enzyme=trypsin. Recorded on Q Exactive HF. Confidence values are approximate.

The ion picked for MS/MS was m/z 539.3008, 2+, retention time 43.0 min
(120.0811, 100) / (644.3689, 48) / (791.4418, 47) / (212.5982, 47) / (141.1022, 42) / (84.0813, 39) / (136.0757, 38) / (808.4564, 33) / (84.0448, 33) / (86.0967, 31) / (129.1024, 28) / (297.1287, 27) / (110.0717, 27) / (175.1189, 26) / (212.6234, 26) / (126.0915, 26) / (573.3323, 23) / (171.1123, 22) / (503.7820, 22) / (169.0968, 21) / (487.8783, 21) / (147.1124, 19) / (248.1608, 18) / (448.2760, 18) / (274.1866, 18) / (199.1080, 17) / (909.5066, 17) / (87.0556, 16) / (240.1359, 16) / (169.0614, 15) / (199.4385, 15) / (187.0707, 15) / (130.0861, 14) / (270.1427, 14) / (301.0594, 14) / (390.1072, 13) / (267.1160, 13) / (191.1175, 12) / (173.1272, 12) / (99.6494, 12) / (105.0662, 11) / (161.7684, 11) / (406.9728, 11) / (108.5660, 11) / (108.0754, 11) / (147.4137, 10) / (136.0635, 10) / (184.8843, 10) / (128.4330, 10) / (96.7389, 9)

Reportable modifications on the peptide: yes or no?
The answer is no.

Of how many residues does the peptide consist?
Number of residues: 10.

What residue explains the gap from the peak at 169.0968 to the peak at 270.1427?
Spacing 101.0459 -> threonine (T), residue mass 101.0477.

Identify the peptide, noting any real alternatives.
{"APTFNVTVTK": "confident, 99%"}

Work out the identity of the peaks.
K-NH3 immonium = 84.0813; N immonium = 87.0556; F immonium = 120.0811; y1-H2O = 129.1024; y1-NH3 = 130.0861; a2 = 141.1022; y1 = 147.1124; b2 = 169.0968; y2 = 248.1608; b3 = 270.1427; y4 = 448.2760; y9++ = 503.7820; y6-NH3 = 644.3689; y7 = 808.4564; y8 = 909.5066

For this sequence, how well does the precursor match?
m/z (calc) = 539.3006; error = +0.4 ppm.

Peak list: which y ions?
y1, y2, y4, y7, y8 and y9.

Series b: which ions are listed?
b2 and b3.

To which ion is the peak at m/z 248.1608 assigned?
m/z 248.1608 is due to y2, that is, the last 2 residues (TK), charge 1+.